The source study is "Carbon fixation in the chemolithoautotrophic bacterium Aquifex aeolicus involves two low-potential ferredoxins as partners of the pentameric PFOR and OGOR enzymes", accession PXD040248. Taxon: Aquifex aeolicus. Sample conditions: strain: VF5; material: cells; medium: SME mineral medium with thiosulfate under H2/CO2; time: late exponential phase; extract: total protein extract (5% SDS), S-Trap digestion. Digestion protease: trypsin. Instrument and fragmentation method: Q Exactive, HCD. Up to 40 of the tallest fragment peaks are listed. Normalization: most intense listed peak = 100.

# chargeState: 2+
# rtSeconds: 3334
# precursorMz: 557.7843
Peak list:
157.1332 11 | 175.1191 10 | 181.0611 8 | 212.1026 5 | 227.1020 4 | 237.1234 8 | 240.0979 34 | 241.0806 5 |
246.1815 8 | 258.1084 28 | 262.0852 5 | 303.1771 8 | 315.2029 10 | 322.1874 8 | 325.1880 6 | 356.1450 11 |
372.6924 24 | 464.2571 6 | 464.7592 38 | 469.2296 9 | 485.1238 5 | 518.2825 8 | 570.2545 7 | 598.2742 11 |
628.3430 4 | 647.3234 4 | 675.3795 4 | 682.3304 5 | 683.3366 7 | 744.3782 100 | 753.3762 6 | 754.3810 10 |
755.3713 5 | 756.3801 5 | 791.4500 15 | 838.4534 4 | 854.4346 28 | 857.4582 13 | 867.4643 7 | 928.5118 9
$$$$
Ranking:
- EQIPEEIEK | 99%
Precursor mass error: -1.2 ppm | Share of listed intensity explained: 50% | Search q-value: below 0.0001 | From protein: ATP-dependent 6-phosphofructokinase (pfkA, O67605) | Protein positions: 199-207
Peak identities: 518.2825 (y4) | 647.3234 (y5) | 744.3782 (y6) | 372.6924 (y6(2+)) | 857.4582 (y7) | 258.1084 (b2) | 240.0979 (b2-H2O) | 241.0806 (b2-NH3) | 227.1020 (internal PE) | 356.1450 (internal PEE) | 469.2296 (internal IPEE) | 598.2742 (internal PEEIE)